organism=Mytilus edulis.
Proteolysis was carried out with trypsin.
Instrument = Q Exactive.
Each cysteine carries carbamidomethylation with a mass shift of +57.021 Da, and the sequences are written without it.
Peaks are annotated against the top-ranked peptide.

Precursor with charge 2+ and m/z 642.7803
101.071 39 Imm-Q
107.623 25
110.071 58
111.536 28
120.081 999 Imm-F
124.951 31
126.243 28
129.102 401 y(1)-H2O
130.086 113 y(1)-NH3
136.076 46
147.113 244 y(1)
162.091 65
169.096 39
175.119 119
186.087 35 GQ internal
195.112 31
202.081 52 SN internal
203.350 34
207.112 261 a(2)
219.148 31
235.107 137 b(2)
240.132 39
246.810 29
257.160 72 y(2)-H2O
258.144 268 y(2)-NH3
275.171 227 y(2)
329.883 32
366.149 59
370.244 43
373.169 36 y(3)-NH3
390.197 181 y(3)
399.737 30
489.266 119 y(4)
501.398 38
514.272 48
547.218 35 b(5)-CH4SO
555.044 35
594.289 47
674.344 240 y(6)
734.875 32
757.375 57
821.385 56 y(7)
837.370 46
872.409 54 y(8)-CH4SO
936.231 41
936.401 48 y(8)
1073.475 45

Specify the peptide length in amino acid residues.
Number of residues: 11.

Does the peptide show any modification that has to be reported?
Yes, specifically oxidation on M5.

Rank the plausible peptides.
FSNDM[+15.9949]GQVDQK
How sure: 99%

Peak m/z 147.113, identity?
Ion y(1) is the peak at m/z 147.113: the last residue (K), charge 1+.